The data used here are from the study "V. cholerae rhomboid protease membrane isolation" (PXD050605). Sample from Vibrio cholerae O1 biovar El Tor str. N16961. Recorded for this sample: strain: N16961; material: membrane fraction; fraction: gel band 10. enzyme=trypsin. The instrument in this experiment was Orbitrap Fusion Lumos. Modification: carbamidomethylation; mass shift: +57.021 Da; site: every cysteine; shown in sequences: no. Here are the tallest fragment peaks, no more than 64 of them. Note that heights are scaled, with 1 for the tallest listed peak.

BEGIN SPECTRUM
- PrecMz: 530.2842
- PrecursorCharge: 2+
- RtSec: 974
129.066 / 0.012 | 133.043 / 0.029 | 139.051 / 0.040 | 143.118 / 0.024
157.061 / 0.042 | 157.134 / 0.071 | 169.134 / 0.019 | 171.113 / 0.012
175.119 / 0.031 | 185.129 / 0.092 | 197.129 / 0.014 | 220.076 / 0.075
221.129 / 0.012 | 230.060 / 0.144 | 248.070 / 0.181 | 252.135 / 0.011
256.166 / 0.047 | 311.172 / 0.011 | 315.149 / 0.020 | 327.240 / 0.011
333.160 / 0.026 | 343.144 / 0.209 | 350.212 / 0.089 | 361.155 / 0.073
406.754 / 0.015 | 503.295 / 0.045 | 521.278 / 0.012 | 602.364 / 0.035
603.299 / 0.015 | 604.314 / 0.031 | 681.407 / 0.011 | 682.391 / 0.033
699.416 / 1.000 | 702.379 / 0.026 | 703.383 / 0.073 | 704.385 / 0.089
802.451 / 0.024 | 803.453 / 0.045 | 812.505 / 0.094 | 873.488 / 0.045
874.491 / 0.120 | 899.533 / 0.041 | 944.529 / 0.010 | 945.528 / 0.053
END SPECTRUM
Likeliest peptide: CSIPVNTIR [99%]
PTMs: only the fixed ones | Calculated monoisotopic mass: 1058.5543 Da | Error: -0.4 ppm | Bond coverage: 6 of 8 | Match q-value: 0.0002 | Observed mass: 1058.554 Da | Order not shown by the fragments: N6-I8
Fragment annotation:
m/z 133.043: a1
m/z 169.134: int(PV-CO)
m/z 175.119: y1
m/z 197.129: int(PV)
m/z 220.076: a2
m/z 230.060: b2-H2O
m/z 248.070: b2
m/z 311.172: int(PVN)
m/z 333.160: a3
m/z 343.144: b3-H2O
m/z 350.212: y6²⁺
m/z 361.155: b3
m/z 406.754: y7²⁺
m/z 503.295: y4
m/z 521.278: p-H2O²⁺
m/z 602.364: y5
m/z 681.407: y6-H2O
m/z 682.391: y6-NH3
m/z 699.416: y6
m/z 812.505: y7
m/z 899.533: y8